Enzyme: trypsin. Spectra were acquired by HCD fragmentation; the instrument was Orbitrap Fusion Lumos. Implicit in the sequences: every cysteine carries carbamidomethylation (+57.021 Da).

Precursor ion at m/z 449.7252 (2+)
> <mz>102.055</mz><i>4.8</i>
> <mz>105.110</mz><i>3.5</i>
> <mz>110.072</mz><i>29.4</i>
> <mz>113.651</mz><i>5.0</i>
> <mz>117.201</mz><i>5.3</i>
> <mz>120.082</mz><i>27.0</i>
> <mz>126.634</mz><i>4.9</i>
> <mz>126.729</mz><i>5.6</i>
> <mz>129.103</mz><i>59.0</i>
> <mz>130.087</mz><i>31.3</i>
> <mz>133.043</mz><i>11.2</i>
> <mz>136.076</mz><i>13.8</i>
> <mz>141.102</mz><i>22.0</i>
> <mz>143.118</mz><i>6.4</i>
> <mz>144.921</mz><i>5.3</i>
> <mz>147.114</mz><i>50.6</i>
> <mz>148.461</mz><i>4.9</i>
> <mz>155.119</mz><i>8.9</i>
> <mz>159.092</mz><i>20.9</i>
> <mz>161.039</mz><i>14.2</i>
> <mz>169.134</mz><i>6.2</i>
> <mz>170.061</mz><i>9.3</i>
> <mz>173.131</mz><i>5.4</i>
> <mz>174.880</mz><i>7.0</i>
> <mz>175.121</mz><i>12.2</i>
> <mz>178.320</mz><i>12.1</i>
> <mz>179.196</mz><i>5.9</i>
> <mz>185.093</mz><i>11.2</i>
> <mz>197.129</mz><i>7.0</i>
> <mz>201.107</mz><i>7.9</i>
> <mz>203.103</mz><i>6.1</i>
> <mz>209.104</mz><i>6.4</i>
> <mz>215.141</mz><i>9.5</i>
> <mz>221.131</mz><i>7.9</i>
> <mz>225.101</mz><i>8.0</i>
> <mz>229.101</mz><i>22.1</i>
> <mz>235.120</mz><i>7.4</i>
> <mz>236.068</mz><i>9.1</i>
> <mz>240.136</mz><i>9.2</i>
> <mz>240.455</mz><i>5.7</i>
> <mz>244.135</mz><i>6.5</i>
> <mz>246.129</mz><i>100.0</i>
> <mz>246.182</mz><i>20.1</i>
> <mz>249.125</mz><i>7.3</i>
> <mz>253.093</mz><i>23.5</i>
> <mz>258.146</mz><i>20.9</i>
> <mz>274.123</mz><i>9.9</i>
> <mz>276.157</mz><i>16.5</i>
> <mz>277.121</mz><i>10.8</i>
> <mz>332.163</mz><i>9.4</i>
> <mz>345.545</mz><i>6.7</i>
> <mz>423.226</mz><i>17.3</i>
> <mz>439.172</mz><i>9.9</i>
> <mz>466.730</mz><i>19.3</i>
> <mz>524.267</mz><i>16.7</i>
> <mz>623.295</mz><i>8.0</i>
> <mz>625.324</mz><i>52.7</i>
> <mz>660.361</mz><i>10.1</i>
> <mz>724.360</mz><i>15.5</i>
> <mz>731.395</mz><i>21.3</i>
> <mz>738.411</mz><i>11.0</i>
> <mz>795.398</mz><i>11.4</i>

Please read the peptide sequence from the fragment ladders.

The precursor sits at m/z 449.7252 with charge 2+, so the neutral mass is 897.436 Da.

y series, read from the C-terminus, starting from water plus a proton (19.018):
y1 147.114: +128.096 = K
y2 276.157: +129.043 = E
y3 423.226: +147.069 = F
y4 524.267: +101.041 = T
y5 625.324: +101.057 = T
y6 738.411: +113.087 = L/I
From the last y ion to the whole peptide (MH+): 160.03 = C(+57.02)

The b ions, taken from the N-terminus, build up from a proton (1.007):
b2 274.123: +273.116 = perhaps C(+57.02) + L/I, or S + W (order unknown)
b? 623.295: +349.172 = residues left unassigned
Step from the last b ion to MH+ less water: 257.14 = perhaps E + K, or R + T (order unknown)

The matching peptide is CITTFEK; 897.427 Da is its calculated mass. These steps cannot tell L from I.

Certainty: 0.99
Matched peaks:
246.129 → a2
129.103 → y1-H2O
625.324 → y5
147.114 → y1
130.087 → y1-NH3
120.082 → Imm-F
258.146 → y2-H2O
423.226 → y3
524.267 → y4
276.157 → y2
133.043 → a1
738.411 → y6
274.123 → b2
623.295 → b5
102.055 → Imm-E